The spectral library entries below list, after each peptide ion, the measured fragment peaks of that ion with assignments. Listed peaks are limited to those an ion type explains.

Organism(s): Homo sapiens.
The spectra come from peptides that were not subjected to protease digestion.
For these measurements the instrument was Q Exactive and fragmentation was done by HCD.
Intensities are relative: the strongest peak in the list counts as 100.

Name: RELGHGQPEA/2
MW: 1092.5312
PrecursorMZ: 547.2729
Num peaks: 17
84.0449 8 immonium E-H2O
86.0970 14 immonium L/I
101.0713 6 immonium Q
110.0716 14 immonium H
199.1079 10 internal-PE-CO
201.0871 10 y2-H2O
219.0979 6 y2
227.1024 41 internal-PE
298.1403 8 y3-H2O
316.1501 95 y3
389.7010 50 b7^2
438.2271 6 b8^2
502.7492 26 b9^2
593.3163 19 b5
650.3359 13 b6
750.4022 21 a7
778.3950 100 b7
Probability: 99%

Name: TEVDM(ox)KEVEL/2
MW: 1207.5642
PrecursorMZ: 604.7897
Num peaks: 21
84.0449 11 immonium E-H2O
84.0814 18 immonium K-NH3
86.0970 35 immonium L/I
102.0553 19 immonium E
132.1019 30 y1
201.1233 6 internal-EV-CO
203.1026 71 a2
229.1183 7 internal-EV
231.0975 100 b2
243.1339 49 y2-H2O
261.1439 8 y2
330.1650 7 b3
425.1877 6 b7^2
764.3851 9 y6
831.3561 6 b7-H2O
849.3667 14 b7
879.4141 17 y7
914.4817 6 y8-CH4SO
948.4362 19 b8
978.4833 24 y8
1077.4738 7 b9
Probability: 99%

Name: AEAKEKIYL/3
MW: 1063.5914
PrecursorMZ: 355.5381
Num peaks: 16
84.0450 5 immonium E-H2O
84.0814 49 immonium K-NH3
86.0970 100 immonium L/I
102.0553 16 immonium E
132.1020 36 y1
136.0757 27 immonium Y
173.0921 29 a2
200.1395 4 internal-AK
201.0871 15 b2
295.1651 11 y2
353.2186 10 internal-EKI-H2O
371.2293 4 internal-EKI
397.2443 4 y6^2
432.7625 12 y7^2
488.2790 16 y8-H2O^2
665.3856 6 y5
Probability: 99%